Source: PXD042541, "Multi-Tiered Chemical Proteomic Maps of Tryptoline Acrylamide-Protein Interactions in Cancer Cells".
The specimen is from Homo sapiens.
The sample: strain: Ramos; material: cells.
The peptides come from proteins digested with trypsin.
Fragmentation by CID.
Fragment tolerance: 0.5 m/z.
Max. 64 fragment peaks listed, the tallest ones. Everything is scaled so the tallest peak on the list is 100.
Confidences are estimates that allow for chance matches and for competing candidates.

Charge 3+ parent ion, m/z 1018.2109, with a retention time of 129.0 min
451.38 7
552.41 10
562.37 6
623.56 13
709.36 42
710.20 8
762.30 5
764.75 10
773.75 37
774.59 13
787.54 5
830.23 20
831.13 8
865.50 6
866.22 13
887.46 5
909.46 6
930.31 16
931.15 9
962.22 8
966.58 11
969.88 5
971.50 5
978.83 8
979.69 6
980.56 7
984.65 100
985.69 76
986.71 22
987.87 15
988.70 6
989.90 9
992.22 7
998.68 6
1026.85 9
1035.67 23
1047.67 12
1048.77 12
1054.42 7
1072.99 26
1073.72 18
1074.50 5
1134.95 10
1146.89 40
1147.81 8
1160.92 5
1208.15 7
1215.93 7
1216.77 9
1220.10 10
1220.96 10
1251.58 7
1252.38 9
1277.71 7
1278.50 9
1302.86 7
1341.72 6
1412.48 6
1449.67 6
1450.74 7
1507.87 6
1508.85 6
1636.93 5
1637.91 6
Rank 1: GVDDLDFFIGDEAIEK[TMTpro]PTYATK[TMTpro] (prob. 99%)
PTMs: a TMTpro tag on K16 and a TMTpro tag on K22
Chemical formula: C127[13C]14H216N26[15N]4O44
Explained intensity: 50%
Bond coverage: 13 of 21
Source protein: Actin-related protein 3 (ACTR3, P61158)
Organism: Homo sapiens
Peak assignments:
451.38 7 y(1)
552.41 10 y(2)
562.37 6 none
623.56 13 y(3)
709.36 42 y(7)^2
710.20 8 none
762.30 5 b(7)
764.75 10 none
773.75 37 y(8)^2
774.59 13 none
787.54 5 none
830.23 20 y(9)^2
831.13 8 none
865.50 6 y(10)^2
866.22 13 none
887.46 5 y(5)
909.46 6 b(8)
930.31 16 y(11)^2
931.15 9 none
962.22 8 none
966.58 11 y(6)-H2O or y(20)^3
969.88 5 none
971.50 5 none
978.83 8 none
979.69 6 none
980.56 7 none
984.65 100 y(6)
985.69 76 y(6) 13C
986.71 22 none
987.87 15 none
988.70 6 none
989.90 9 none
992.22 7 none
998.68 6 none
1026.85 9 none
1035.67 23 none
1047.67 12 none
1048.77 12 none
1054.42 7 none
1072.99 26 y(14)^2
1073.72 18 none
1074.50 5 none
1134.95 10 none
1146.89 40 none
1147.81 8 none
1160.92 5 none
1208.15 7 none
1215.93 7 b(19)^2
1216.77 9 none
1220.10 10 y(16)^2
1220.96 10 none
1251.58 7 none
1252.38 9 none
1277.71 7 none
1278.50 9 none
1302.86 7 none
1341.72 6 none
1412.48 6 none
1449.67 6 none
1450.74 7 none
1507.87 6 b(14)
1508.85 6 b(14) 13C
1636.93 5 b(15)
1637.91 6 b(15) 13C